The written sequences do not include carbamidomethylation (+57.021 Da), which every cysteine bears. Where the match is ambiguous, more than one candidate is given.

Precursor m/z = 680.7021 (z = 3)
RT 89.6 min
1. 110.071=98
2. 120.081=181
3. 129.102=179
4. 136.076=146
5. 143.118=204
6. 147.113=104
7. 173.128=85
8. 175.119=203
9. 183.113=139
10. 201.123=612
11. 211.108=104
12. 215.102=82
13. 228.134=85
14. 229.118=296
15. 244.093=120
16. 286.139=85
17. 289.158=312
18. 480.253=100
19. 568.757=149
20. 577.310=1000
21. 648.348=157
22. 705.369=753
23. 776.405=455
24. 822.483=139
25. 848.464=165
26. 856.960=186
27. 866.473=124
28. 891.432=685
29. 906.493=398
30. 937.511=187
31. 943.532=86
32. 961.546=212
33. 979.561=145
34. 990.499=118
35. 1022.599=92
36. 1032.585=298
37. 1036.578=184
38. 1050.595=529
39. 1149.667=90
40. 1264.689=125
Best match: EVVGLRPDLAVDAGAPYAAR (confident)
Molecular formula: C90H146N26O28 | Share of listed intensity explained: 81% | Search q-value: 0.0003 | Taxon: Bos taurus | Neutral mass: 2039.084 Da | Termini: one end was not made by the enzyme | Order not fixed by the main ion series: E1-V2, G4-D8, Y17-A19
Annotation:
m/z 175.119: y(1)+
m/z 480.253: y(4)+
m/z 577.310: y(5)+
m/z 289.158: y(5)++
m/z 648.348: y(6)+
m/z 705.369: y(7)+
m/z 776.405: y(8)+
m/z 891.432: y(9)+
m/z 990.499: y(10)+
m/z 856.960: y(17)++
m/z 906.493: y(18)++
m/z 229.118: b(2)+
m/z 866.473: b(8)+
m/z 979.561: b(9)+
m/z 1050.595: b(10)+
m/z 1149.667: b(11)+
m/z 1264.689: b(12)+
m/z 211.108: b(2)-H2O+
m/z 848.464: b(8)-H2O+
m/z 961.546: b(9)-H2O+
m/z 1032.585: b(10)-H2O+
m/z 201.123: a(2)+
m/z 1022.599: a(10)+
m/z 215.102: int VD
m/z 244.093: int DAG
m/z 286.139: int AVD
m/z 136.076: Imm-Y

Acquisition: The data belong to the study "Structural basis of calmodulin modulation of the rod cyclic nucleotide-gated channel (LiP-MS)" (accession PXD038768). The analysed material came from Bos taurus. Limited proteolysis coupled to mass spectrometry (LiP-MS) was used to map structural changes in the rod cyclic nucleotide-gated channel when it binds calmodulin, directly in native bovine rod outer segment membranes. Membrane suspensions were incubated with increasing amounts of calmodulin (0-3 ug) and briefly digested with proteinase K (LiP), or mock-treated with water as trypsin-only controls, in quadruplicates. The sample: material: rod outer segment membranes. Digest: trypsin. Spectra were acquired by HCD fragmentation; the instrument was Orbitrap Exploris 480.